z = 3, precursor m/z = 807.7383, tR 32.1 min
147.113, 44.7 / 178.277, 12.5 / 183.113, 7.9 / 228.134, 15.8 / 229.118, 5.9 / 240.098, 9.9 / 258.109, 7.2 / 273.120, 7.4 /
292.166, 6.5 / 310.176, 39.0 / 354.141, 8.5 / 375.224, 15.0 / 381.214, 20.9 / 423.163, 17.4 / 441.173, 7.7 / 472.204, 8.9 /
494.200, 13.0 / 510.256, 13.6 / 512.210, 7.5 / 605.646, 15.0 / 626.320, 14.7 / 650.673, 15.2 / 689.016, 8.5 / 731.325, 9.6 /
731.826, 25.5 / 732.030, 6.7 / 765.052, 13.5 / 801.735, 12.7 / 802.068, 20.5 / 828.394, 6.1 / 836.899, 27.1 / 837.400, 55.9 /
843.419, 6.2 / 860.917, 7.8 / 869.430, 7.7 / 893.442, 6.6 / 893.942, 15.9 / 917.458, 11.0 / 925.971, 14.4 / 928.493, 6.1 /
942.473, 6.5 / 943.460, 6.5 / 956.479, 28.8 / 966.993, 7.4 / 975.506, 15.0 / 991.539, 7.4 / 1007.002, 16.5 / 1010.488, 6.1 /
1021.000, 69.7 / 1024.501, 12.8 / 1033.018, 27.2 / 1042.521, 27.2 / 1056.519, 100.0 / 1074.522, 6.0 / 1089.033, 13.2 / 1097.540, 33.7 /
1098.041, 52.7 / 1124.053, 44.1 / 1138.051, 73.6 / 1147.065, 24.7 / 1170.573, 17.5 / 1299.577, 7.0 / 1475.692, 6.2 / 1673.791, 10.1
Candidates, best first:
1. GAVEDVISRNEIQGRSAEEAYK	0.99
Modifications: none; Calculated monoisotopic mass: 2420.1932 Da; Mass error: -0.0 ppm; Backbone bonds with an ion: 12 of 21; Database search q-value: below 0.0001; Protein: NF-kappa-B-repressing factor (NKRF, O15226); Taxon: Homo sapiens; Precursor neutral mass: 2420.193 Da; Order not shown by the fragments: G1-A2, S8-E11, I12-Q13, G14-E18
Annotation: 147.11 y1; 228.13 b3; 229.12 int. VE; 292.17 y2-H2O; 310.18 y2; 381.21 y3; 472.20 b5; 510.26 y4; 626.32 y11 2+; 732.03 y19 3+; 765.05 y20 3+; 801.74 precursor-H2O 3+; 802.07 precursor-NH3 3+; 860.92 y15-NH3 2+; 869.43 y15 2+; 917.46 y16-NH3 2+; 925.97 y16 2+; 956.48 b18 2+; 966.99 y17-NH3 2+; 975.51 y17 2+; 1010.49 y9; 1021.00 b19 2+; 1024.50 b10-NH3; 1033.02 y18 2+; 1056.52 b20 2+; 1089.03 y19-NH3 2+; 1097.54 y19 2+; 1098.04 y19 2+ isotope; 1138.05 b21 2+; 1147.07 y20 2+; 1170.57 b11

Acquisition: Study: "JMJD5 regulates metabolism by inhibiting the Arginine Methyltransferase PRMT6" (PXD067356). The study's record names Homo sapiens and Mus musculus. The sample: genotype: JMJD5 catalytically dead mutant. Digested with trypsin. Recorded with HCD fragmentation (instrument: Orbitrap Fusion Lumos).